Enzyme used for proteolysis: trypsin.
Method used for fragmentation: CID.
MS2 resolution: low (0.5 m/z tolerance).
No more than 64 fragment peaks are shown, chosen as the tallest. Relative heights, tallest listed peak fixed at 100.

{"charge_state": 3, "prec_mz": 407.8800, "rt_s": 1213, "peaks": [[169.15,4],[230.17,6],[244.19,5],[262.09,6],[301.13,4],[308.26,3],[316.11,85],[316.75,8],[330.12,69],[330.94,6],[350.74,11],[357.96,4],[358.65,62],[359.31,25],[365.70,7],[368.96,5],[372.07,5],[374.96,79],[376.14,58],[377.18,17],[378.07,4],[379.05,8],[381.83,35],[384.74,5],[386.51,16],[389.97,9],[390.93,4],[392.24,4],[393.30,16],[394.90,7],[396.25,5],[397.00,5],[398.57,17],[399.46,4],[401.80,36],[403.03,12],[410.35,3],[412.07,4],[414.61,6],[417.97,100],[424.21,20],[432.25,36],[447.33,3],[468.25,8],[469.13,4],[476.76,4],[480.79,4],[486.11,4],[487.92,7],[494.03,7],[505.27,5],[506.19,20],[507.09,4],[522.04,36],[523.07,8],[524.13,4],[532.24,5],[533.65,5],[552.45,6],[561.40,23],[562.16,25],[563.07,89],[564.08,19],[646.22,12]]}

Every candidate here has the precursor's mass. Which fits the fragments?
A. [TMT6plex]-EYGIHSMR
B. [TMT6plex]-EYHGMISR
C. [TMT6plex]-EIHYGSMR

Answer: B
Compare the matched b and y ions: 6 for A, 13 for B and 6 for C.

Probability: 0.99
Ion assignments:
ion	m/z
y(2)	262.09
b(3)²⁺	330.12
y(6)²⁺	350.74
b(4)²⁺	358.65
y(3)	374.96
prec-H2O³⁺	401.80
b(5)²⁺	424.21
y(7)²⁺	432.25
y(4)	506.19
y(4) iso1	507.09
b(2)	522.04
b(2) iso1	523.07
y(5)	563.07
y(5) iso1	564.08